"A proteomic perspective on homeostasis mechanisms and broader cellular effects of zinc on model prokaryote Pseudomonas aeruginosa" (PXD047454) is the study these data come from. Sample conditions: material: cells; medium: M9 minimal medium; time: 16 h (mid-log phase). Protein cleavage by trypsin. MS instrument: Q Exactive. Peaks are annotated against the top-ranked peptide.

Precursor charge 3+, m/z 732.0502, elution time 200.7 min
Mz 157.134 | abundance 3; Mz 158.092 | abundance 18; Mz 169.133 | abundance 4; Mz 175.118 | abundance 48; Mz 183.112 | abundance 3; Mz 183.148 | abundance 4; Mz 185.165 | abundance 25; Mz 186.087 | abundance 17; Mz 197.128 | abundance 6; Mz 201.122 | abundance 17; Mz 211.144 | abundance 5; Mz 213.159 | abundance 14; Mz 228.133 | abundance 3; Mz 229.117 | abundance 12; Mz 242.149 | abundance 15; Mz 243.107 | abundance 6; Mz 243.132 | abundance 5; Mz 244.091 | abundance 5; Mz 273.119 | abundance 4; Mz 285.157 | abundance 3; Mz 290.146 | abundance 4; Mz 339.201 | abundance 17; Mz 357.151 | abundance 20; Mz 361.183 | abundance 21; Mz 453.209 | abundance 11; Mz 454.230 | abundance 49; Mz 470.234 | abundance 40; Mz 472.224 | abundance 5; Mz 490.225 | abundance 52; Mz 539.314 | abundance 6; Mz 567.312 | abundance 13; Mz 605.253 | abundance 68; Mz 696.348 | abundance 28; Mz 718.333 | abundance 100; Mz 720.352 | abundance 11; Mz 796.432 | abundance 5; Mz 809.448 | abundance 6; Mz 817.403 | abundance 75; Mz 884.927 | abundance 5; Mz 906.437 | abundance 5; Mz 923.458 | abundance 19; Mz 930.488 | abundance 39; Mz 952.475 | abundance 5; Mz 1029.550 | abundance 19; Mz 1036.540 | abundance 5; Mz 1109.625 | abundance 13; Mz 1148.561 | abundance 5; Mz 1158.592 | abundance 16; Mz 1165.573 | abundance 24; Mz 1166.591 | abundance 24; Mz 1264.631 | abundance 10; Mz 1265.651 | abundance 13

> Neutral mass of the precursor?
Result 2193.129 Da; calc: (m/z − 1.00728) × 3.

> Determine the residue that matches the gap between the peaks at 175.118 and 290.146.
The spacing of 115.028 matches aspartate (D), whose residue mass is 115.027.

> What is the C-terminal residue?
Arginine (R)

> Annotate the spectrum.
158.092 a2; 175.118 y1; 183.148 internal-LP-CO; 185.165 internal-VL-CO; 186.087 b2; 201.122 internal-DI-CO; 211.144 internal-LP; 213.159 internal-VL; 228.133 internal-NL; 229.117 internal-DI; 242.149 internal-LQ; 243.107 b3; 243.132 internal-IE; 244.091 internal-QD; 273.119 y2-NH3; 285.157 internal-GNL; 290.146 y2; 339.201 internal-PLQ; 357.151 b4; 361.183 y3; 453.209 b5-NH3; 454.230 internal-PLQD; 470.234 b5; 490.225 y4; 567.312 internal-PLQDI; 605.253 y5; 718.333 y6; 817.403 y7; 906.437 b9-NH3; 923.458 b9; 930.488 y8; 1029.550 y9; 1036.540 b10; 1148.561 b11-NH3; 1158.592 y10; 1165.573 b11

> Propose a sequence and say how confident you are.
  NAGNLPLQDIEVLVLDEADR, confident

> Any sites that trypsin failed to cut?
It has none.

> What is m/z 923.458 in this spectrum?
The peak at m/z 923.458 is b9: the first 9 residues (NAGNLPLQD), charge 1+.

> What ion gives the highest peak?
It is y6 at m/z 718.333: the last 6 residues (LDEADR), charge 1+.

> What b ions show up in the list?
b2, b3, b4, b5, b9, b10 and b11.